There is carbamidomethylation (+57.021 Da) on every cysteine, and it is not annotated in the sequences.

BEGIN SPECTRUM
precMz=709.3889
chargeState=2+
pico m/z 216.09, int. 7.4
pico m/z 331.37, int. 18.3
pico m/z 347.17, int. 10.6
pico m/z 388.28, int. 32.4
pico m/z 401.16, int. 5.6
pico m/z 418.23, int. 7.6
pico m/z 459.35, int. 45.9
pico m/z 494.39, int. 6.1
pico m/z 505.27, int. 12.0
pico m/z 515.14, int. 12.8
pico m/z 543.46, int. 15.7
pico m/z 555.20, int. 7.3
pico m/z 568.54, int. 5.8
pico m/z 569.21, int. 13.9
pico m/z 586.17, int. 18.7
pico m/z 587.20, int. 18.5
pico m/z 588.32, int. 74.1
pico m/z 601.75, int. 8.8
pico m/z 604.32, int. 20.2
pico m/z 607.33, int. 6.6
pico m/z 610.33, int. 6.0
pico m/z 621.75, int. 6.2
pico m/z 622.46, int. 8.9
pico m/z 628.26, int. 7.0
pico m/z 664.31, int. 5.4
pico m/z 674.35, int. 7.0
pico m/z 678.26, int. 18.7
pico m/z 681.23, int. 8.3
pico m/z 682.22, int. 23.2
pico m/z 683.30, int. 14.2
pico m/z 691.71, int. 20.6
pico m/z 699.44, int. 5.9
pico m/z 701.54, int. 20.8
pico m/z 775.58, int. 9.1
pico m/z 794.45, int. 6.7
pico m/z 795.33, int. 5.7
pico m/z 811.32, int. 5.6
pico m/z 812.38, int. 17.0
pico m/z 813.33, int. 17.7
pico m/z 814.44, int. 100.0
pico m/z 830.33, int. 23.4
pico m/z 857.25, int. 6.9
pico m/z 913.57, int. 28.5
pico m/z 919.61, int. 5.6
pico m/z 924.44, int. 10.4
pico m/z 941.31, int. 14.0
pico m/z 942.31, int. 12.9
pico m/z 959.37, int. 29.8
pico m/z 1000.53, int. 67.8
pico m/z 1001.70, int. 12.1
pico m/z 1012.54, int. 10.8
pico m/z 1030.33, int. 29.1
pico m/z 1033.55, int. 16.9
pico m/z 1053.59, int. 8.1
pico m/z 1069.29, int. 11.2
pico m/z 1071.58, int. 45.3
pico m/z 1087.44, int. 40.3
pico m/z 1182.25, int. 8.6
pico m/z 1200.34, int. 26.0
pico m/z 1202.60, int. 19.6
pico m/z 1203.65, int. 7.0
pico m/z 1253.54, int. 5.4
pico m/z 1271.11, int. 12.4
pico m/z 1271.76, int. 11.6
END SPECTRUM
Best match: TNMASVLLEAGLAK [0.99]
Formula: C61H108N16O20S
Precursor mass error: -1.0 ppm
Cleavages seen: 11 of 13
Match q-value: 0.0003
Order taken from the database: T1-N2, L12-A13
Peak annotations: y3 331.37 | y4 388.28 | y5 459.35 | y6 588.32 | y7 701.54 | y8 814.44 | y9 913.57 | y10 1000.53 | y11 1071.58 | y12 1202.60 | y12^2 601.75 | b2 216.09 | b3 347.17 | b4 418.23 | b5 505.27 | b6 604.32 | b8 830.33 | b9 959.37 | b10 1030.33 | b11 1087.44 | b13 1271.76 | y11-H2O 1053.59 | b4-NH3 401.16 | b6-H2O 586.17 | b7-H2O 699.44 | b8-H2O 812.38 | b8-NH3 813.33 | b9-H2O 941.31 | b10-H2O 1012.54 | b13-H2O 1253.54 | y10 iso1 1001.70 | y12 iso1 1203.65

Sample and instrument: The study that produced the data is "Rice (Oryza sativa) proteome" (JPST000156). Sample origin: Oryza sativa. Sample conditions: material: undifferentiated cultured cells; extract: tryptic digest. Protease: trypsin. Instrument = LTQ Orbitrap. Low-resolution MS/MS; allow 0.5 m/z on fragment masses.